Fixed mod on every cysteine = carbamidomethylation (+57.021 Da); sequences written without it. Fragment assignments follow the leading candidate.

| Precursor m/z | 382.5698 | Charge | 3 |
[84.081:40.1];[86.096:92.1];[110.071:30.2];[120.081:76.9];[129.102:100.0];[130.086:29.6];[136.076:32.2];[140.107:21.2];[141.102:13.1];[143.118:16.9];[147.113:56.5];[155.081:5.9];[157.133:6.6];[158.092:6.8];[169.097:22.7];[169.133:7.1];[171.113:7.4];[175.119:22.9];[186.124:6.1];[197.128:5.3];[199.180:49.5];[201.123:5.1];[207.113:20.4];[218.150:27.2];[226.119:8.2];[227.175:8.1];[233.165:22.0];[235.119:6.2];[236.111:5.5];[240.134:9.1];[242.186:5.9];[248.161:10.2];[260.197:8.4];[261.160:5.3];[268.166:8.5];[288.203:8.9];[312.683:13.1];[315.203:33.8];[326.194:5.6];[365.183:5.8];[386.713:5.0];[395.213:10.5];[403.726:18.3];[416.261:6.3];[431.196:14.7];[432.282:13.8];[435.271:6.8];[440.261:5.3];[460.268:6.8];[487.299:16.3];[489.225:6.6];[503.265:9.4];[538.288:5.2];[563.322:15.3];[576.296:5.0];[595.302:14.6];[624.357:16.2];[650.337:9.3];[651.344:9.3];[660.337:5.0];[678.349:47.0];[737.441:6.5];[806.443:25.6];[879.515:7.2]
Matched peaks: 147.113 is y1 +K, 248.161 is y2 +T, 432.282 is y3 +K[Propionyl], 563.322 is y4 +M, 678.349 is y5 +D, 806.443 is y6 +K, 403.726 is y6²⁺, 460.268 is y7²⁺ +L, 227.175 is b2 +LL, 129.102 is y1-H2O, 130.086 is y1-NH3, 660.337 is y5-H2O, 395.213 is y6-NH3²⁺, 199.180 is a2, 431.196 is internal DMK[Propionyl], 84.081 is imm(K-NH3), 86.096 is imm(L/I)
Interpretation: LLLKDMK[Propionyl]TK (0.90)
Modified residues: propionylation on K7
Molecular formula: C52H96N12O14S
Error: -1.2 ppm
Protein: Signal peptidase complex subunit 3 (SPCS3, P61009)
Protein positions: 118-126
Observed mass: 1144.688 Da

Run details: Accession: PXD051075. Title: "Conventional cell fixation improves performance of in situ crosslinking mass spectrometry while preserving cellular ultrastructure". The study covers Escherichia coli and Homo sapiens. The proteins had been digested by trypsin. These are HCD spectra acquired on Orbitrap Eclipse.